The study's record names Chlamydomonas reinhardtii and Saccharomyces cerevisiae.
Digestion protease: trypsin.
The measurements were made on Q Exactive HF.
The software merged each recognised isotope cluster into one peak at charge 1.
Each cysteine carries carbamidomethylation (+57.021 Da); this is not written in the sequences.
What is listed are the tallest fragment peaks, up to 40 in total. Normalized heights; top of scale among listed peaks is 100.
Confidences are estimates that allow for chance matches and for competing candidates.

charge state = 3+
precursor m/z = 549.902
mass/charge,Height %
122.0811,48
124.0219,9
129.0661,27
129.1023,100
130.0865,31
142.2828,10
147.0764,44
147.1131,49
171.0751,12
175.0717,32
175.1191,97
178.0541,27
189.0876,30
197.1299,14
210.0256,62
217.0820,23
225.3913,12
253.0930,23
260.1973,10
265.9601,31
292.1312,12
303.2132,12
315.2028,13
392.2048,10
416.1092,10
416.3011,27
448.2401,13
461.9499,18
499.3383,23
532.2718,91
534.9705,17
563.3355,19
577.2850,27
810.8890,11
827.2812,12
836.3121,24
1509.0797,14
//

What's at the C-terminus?
That is arginine (R).

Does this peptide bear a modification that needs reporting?
Yes. Modification(s): oxidation on M10.

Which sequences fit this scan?
  SEDHENDEEM(+15.99)IKR (prob. 0.99)

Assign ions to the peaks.
y1	175.12
y2	303.21
y3	416.30
y4	563.34
b2	217.08
b7	827.28
y4-CH4SO	499.34
a2	189.09